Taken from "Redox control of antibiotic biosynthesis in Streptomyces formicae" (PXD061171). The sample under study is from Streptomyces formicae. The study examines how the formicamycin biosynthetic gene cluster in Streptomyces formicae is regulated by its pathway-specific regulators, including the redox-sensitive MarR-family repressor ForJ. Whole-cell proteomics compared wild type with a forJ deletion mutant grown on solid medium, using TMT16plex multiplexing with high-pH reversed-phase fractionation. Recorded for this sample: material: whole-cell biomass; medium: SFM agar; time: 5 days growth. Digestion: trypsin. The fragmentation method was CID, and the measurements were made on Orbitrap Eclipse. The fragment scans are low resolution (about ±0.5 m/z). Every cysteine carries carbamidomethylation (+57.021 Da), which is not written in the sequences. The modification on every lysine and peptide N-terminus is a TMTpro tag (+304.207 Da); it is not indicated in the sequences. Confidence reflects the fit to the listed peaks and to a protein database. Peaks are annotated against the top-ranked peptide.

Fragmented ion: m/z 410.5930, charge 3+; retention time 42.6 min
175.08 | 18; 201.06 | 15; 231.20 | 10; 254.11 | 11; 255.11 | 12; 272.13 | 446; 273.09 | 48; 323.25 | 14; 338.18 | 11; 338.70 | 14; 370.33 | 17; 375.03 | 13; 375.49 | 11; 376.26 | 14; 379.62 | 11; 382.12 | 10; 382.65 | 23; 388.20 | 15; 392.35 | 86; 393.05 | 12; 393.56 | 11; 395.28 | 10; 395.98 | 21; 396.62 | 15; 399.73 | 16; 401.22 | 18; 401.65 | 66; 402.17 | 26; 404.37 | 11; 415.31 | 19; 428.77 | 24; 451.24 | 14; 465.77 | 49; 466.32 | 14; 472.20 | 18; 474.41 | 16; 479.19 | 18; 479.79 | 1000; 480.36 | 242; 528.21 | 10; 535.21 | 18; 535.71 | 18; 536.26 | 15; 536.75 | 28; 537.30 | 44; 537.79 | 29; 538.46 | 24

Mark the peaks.
| m/z | ion |
|---|---|
| 272.13 | y2 |
| 479.79 | b6(2+) |

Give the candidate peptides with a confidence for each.
1. RVVVAEPR	secure

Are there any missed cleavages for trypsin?
1 altogether: after R1.